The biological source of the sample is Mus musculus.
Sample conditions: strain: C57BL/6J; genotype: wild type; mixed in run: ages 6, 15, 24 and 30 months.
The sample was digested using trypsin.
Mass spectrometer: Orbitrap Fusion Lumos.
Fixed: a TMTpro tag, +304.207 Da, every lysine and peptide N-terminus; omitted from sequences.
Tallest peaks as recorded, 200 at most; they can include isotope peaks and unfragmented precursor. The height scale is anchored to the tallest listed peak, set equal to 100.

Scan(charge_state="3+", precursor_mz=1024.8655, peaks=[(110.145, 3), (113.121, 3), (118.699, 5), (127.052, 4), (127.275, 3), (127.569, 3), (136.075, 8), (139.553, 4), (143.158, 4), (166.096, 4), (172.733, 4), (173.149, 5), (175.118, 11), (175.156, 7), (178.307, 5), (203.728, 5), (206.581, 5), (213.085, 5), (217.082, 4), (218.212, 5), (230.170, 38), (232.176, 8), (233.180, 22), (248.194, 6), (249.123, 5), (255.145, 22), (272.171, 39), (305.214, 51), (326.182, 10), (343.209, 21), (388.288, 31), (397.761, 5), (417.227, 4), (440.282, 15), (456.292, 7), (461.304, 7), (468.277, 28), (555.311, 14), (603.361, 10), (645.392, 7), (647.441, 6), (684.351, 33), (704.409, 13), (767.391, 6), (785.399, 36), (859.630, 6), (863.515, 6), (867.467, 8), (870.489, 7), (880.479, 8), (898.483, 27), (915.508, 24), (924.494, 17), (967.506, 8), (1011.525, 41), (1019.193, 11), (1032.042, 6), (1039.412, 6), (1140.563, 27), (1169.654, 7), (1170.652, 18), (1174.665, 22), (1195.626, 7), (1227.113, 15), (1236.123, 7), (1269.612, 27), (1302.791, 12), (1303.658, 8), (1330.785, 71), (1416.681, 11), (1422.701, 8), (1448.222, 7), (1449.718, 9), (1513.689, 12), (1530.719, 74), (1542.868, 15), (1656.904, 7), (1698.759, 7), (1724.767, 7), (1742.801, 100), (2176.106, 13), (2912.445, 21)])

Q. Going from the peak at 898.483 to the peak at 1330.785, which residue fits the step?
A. Between the peaks lies a gap of 432.302, matching lysine (K) with a TMTpro tag, for which the residue mass is 432.302.

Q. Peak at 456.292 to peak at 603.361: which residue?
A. Here the gap is 147.069, a match for phenylalanine (F) with its residue mass of 147.068.

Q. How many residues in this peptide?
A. It contains 21 residues.

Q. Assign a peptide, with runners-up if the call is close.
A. YSETLKPDNFEESGYTFIAPR
Posterior probability: 0.99
Also possible: none

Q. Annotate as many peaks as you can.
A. imm. Y 136.08; y1+ 175.12; internal PD 213.09; internal SE 217.08; internal TF 249.12; y2-NH3+ 255.15; y2+ 272.17; cleaved tag 305.21; y3-NH3+ 326.18; y3+ 343.21; a1+ 440.28; y4+ 456.29; b1+ 468.28; b2+ 555.31; y5+ 603.36; internal KPD 645.39; internal TLK 647.44; b3+ 684.35; y6+ 704.41; b4-H2O+ 767.39; b4+ 785.40; y7+ 867.47; a5+ 870.49; b5-H2O+ 880.48; b5+ 898.48; y8+ 924.49; y9+ 1011.53; precursor-NH3+++ 1019.19; y10+ 1140.56; b16-NH3++ 1227.11; y11+ 1269.61; a6+ 1302.79; b6+ 1330.79; y12+ 1416.68; y13-NH3+ 1513.69; y13+ 1530.72; b8+ 1542.87; b9+ 1656.90; y15+ 1742.80